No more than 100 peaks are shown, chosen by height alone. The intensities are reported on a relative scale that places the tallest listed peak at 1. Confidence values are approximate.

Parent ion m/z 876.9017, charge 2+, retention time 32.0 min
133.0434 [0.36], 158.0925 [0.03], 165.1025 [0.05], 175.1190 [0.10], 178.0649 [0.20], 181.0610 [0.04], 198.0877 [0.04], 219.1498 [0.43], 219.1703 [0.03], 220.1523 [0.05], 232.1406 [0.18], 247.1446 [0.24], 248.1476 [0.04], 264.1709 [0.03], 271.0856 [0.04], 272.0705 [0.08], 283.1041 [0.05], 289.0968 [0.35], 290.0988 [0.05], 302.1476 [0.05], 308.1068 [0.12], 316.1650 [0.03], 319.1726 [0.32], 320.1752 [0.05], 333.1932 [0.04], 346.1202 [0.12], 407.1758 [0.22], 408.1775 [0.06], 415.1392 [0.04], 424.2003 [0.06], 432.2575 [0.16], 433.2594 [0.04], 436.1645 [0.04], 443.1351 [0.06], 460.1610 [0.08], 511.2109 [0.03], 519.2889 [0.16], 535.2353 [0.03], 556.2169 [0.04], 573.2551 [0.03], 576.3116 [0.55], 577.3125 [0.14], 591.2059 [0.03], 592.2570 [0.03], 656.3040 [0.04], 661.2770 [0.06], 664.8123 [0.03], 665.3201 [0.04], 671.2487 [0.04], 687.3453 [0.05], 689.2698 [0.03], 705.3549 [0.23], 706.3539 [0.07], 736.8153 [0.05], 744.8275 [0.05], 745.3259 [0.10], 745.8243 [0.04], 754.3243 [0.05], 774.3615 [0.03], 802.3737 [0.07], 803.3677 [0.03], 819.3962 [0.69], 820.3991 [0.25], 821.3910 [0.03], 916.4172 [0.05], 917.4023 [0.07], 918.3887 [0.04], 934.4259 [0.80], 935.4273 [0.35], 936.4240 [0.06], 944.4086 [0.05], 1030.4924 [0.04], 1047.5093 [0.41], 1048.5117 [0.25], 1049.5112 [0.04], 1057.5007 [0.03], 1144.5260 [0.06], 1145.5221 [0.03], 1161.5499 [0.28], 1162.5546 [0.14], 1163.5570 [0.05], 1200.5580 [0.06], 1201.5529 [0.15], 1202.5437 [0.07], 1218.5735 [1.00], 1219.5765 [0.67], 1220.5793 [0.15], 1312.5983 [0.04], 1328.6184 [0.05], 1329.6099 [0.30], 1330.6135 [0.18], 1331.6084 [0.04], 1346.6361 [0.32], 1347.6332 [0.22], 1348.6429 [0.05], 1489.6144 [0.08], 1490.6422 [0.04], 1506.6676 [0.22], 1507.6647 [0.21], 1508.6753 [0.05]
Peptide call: VFC[Carbamidomethyl]QGNLDNEGSLSGR
Confidence: 0.99
Could also be: none
Modifications: carbamidomethylation on C3
Formula: C71H113N23O27S
Mass error: -0.5 ppm
From protein: Translocase of outer membrane 40 kDa subunit (FUG_LOCUS421448, A0A2H3HET7)
Taxon: Gibberella zeae
Precursor neutral mass: 1751.789 Da
Order not shown by the fragments: V1-F2, L7-N9
Peak labels: [(133.0434, "imm C(cam)"), (158.0925, "y1-NH3"), (175.1190, "y1"), (219.1498, "a2"), (220.1523, "a2 13C"), (232.1406, "y2"), (247.1446, "b2"), (248.1476, "b2 13C"), (289.0968, "int(C[Carbamidomethyl]Q)"), (290.0988, "int(C[Carbamidomethyl]Q) 13C"), (302.1476, "y3-NH3"), (308.1068, "int(FC[Carbamidomethyl])"), (319.1726, "y3"), (320.1752, "y3 13C"), (346.1202, "int(C[Carbamidomethyl]QG)"), (407.1758, "b3"), (408.1775, "b3 13C"), (432.2575, "y4"), (433.2594, "y4 13C"), (436.1645, "int(FC[Carbamidomethyl]Q)"), (460.1610, "int(C[Carbamidomethyl]QGN)"), (519.2889, "y5"), (535.2353, "b4"), (576.3116, "y6"), (577.3125, "y6 13C"), (592.2570, "b5"), (664.8123, "y13-H2O++"), (665.3201, "y13-H2O++ 13C"), (687.3453, "y7-H2O"), (689.2698, "b6-NH3"), (705.3549, "y7"), (706.3539, "y7 13C"), (744.8275, "y14-H2O++"), (745.3259, "y14-NH3++"), (745.8243, "y14-NH3++ 13C"), (802.3737, "y8-NH3"), (916.4172, "y9-H2O"), (917.4023, "y9-NH3"), (1030.4924, "y10-NH3"), (1047.5093, "y10"), (1048.5117, "y10 13C"), (1049.5112, "y10 13C2"), (1144.5260, "y11-NH3"), (1145.5221, "y11-NH3 13C"), (1161.5499, "y11"), (1162.5546, "y11 13C"), (1163.5570, "y11 13C2"), (1200.5580, "y12-H2O"), (1201.5529, "y12-NH3"), (1218.5735, "y12"), (1219.5765, "y12 13C"), (1220.5793, "y12 13C2"), (1328.6184, "y13-H2O"), (1329.6099, "y13-NH3"), (1330.6135, "y13-NH3 13C"), (1331.6084, "y13-NH3 13C2"), (1346.6361, "y13"), (1347.6332, "y13 13C"), (1348.6429, "y13 13C2"), (1506.6676, "y14"), (1507.6647, "y14 13C"), (1508.6753, "y14 13C2")]

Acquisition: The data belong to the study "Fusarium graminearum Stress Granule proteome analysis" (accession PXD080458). The sample was sourced from Fusarium graminearum. Sample conditions: extract: stress granule-enriched fraction. Proteolysis was carried out with trypsin. Acquired on Q Exactive.